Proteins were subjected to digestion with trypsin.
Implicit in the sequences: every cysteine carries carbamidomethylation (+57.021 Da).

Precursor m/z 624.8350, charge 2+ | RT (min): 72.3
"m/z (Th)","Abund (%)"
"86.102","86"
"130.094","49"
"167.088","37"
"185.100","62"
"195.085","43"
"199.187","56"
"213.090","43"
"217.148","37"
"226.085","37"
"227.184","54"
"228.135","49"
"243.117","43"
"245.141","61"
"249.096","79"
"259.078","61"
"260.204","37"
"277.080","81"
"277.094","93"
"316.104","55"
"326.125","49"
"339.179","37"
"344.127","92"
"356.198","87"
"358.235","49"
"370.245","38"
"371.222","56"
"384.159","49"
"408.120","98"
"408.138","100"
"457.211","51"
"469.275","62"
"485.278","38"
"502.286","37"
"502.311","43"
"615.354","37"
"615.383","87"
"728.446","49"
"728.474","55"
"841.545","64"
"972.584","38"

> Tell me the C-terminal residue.
Lysine (K).

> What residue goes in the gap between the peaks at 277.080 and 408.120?
Delta = 131.040; match: methionine (M) (residue mass 131.040).

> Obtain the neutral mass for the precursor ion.
Computed: 1247.655 Da. Method: (m/z − 1.00728) × 2.

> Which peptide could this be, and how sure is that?
#1 M(ox)EMIILNQIK [very strong, 99%]

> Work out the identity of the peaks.
b_2-CH4SO = 213.09, a_2 = 249.10, b_2-H2O = 259.08, y_2 = 260.20, b_2 = 277.08, b_3-CH4SO = 344.13, y_3-H2O = 370.25, y_3-NH3 = 371.22, b_3 = 408.12, b_4-CH4SO = 457.21, internal ILNQ = 469.28, y_4-NH3 = 485.28, y_4 = 502.29, y_5 = 615.38, y_6 = 728.47, y_7 = 841.55, y_8 = 972.58

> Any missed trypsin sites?
No.

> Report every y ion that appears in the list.
y2, y4, y5, y6, y7 and y8.

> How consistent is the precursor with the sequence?
Error -5.1 ppm vs. calculated m/z 624.8382.